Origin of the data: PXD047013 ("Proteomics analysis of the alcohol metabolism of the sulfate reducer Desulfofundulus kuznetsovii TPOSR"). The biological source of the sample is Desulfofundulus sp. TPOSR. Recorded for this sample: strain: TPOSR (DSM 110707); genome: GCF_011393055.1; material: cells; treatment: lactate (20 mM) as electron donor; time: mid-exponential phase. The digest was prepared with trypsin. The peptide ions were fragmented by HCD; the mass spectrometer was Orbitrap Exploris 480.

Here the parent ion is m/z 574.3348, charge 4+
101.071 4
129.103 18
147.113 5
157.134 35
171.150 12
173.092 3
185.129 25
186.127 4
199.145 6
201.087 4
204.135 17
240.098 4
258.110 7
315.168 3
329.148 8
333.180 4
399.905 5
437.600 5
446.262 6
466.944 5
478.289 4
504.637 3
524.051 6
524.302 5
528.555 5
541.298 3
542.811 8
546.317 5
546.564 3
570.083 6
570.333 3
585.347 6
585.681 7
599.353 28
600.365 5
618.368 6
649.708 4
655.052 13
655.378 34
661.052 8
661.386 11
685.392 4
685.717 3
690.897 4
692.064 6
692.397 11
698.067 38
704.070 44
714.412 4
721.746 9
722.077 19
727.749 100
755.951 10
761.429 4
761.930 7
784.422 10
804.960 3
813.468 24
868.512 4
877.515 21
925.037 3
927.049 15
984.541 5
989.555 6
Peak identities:
147.113	y1 +K
204.135	y2 +G
333.180	y3 +E
446.262	y4 +L
478.289	y8++
542.811	y9++ +E
599.353	y10++ +I
399.905	y10+++
437.600	y11+++ +I
755.951	y13++ +LS
813.468	y14++ +D
877.515	y15++ +K
585.347	y15+++
927.049	y16++ +V
618.368	y16+++
661.052	y17+++ +Q
704.070	y18+++ +E
727.749	y19+++ +A
185.129	b2 +LA
541.298	b5 +EQV
784.422	b7 +KD
984.541	b9 +LS
925.037	b16++
129.103	y1-H2O
315.168	y3-H2O
690.897	y12-NH3++
804.960	y14-NH3++
868.512	y15-H2O++
157.134	a2
570.083	p-NH3++++
173.092	internal-AE-CO
201.087	internal-AE
240.098	internal-EQ-H2O
258.110	internal-EQ
329.148	internal-AEQ
101.071	imm(Q)
570.333	p-NH3++++ 13C
585.681	y15+++ 13C
661.386	y17+++ 13C
Candidates, best first:
- LAEQVKDLSIIERQPKLEGK: 0.99
Formula: C101H176N28O32
Calculated mass: 2293.3005 Da
Error: +4.2 ppm
Matched intensity: 69%
Backbone bonds with an ion: 15 of 19
Neutral mass: 2293.310 Da
Residues whose order the peaks leave open: L8-S9, R13-K16